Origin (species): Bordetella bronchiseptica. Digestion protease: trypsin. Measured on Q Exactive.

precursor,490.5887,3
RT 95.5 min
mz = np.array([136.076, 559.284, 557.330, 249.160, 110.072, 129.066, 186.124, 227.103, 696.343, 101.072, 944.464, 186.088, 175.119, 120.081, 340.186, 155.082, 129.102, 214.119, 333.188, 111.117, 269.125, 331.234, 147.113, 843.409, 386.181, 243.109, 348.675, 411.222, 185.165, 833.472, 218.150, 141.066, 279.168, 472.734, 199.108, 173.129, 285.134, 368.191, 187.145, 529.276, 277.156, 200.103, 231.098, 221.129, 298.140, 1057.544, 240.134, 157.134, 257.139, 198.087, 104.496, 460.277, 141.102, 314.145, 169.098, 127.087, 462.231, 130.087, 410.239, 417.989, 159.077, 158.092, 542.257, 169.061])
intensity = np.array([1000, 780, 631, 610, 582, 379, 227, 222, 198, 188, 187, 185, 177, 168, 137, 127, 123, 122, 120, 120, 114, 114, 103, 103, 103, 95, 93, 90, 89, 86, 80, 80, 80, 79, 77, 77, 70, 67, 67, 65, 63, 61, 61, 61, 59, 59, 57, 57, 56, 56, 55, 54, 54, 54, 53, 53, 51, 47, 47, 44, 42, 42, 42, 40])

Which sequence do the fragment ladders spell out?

A neutral mass of 1468.744 Da follows from the precursor at m/z 490.5887 with charge 3+.

y ions, from the C-terminus, starting at water plus a proton (19.018):
y1 175.119: +156.101 = R
y3 333.188: +158.069 = tentatively A + S, or G + T, order unknown
y4 462.231: +129.043 = E
y5 559.284: +97.053 = P
y6 696.343: +137.059 = H
y7 843.409: +147.066 = F
y8 944.464: +101.055 = T
y9 1057.544: +113.080 = L/I
MH+ - last y ion: 412.21 = an open gap

Here is the b series, read from the N-terminus and starting from a proton (1.007):
b? 129.066: +128.059 = tentatively Q, or A + G, order unknown
b? 200.103: +71.037 = A
b? 314.145: +114.042 = N

From b 314.145, y 1057.544 and the neutral mass: 99.07 = V

Reading, N- to C-terminus: <gap 128.059>ANVLTFHPE<gap 158.069>R (unresolved stretches are given as masses). L = Leu or Ile.

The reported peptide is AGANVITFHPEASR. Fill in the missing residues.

128.059 Da is AG, whose residues add up to 128.059.
158.069 Da is AS, whose residues add up to 158.069.
Calculated mass 1468.742 Da; observed 1468.744 Da.

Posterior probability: 0.99
Peak identities: a2+ (101.07) | imm. H (110.07) | imm. F (120.08) | b2+ (129.07) | y1-NH3+ (158.09) | y1+ (175.12) | b3+ (200.10) | int. GAN (243.11) | int. PEA (298.14) | b4+ (314.15) | y3+ (333.19) | y6++ (348.68) | int. TFH (386.18) | y4+ (462.23) | y8++ (472.73) | y9++ (529.28) | y5-NH3+ (542.26) | y5+ (559.28) | y6+ (696.34) | y7+ (843.41) | y8+ (944.46) | y9+ (1057.54)